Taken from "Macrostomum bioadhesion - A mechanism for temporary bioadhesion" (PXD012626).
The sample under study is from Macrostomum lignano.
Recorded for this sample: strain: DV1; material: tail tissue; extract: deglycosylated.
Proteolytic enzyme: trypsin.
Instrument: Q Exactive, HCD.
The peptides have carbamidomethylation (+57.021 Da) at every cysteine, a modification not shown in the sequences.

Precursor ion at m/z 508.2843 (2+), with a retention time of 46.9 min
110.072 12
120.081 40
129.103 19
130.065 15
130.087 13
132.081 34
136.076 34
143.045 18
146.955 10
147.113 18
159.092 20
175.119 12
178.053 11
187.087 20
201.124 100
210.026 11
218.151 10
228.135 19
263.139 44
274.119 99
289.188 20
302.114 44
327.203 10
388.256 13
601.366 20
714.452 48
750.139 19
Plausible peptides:
#1 DWLNVVAAK	99%
PTMs: none
Chemical formula: C47H74N12O13
Bonds covered: 6 of 8
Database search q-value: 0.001
Order not fixed by the main ion series: D1-W2, N4-V5
Fragment assignments: y2-NH3 201.124, a2 274.119, y7 714.452, b2 302.114, imm(W) 159.092, y6 601.366, y3 289.188, y1-H2O 129.103, internal LN 228.135, y1 147.113, y4 388.256, y1-NH3 130.087, y2 218.151, internal LNV 327.203